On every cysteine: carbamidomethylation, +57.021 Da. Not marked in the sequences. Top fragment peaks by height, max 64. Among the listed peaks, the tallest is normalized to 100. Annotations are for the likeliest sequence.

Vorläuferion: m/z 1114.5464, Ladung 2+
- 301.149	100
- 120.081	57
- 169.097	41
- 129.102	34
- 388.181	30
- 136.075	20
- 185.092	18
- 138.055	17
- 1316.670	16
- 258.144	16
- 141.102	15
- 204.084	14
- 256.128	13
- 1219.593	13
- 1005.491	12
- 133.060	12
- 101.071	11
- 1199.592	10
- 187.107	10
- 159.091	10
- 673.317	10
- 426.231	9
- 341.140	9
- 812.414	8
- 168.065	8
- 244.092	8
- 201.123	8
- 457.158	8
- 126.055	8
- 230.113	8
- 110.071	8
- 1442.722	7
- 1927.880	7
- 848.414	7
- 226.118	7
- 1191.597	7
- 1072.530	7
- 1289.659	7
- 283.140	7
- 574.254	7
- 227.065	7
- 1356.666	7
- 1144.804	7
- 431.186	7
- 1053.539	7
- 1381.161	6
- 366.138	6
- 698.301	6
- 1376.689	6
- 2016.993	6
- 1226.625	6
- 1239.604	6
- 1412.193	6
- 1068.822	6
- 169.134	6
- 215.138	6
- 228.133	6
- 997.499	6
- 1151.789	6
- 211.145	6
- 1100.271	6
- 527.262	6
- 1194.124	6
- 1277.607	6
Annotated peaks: y1+ (133.060); y3+ (301.149); y4+ (388.181); b10+ (1072.530); b11+ (1219.593); y3-H2O+ (283.140); b9-H2O+ (997.499); a2+ (187.107); a11+ (1191.597); internal-SPA (256.128); internal-PSPYEV (673.317); F immonium (120.081); Y immonium (136.075)
Top candidate: DVPSPYEVKGFPTIYFSPAN (0.90)
Modifications: none
Calculated monoisotopic mass: 2227.0837 Da
Matched intensity: 38%
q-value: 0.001
From protein: Protein disulfide-isomerase A3 (Pdia3, P27773)
Organism: Mus musculus
Measured neutral mass: 2227.078 Da
Order not fixed by the main ion series: D1-G10, P12-F16, P18-A19

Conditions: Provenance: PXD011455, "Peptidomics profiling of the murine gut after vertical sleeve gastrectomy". Derived from Mus musculus. Sample conditions: extract: 80% acetonitrile supernatant, HLB solid phase extraction, reduced and alkylated peptides. Protease: none. The data come from Q Exactive.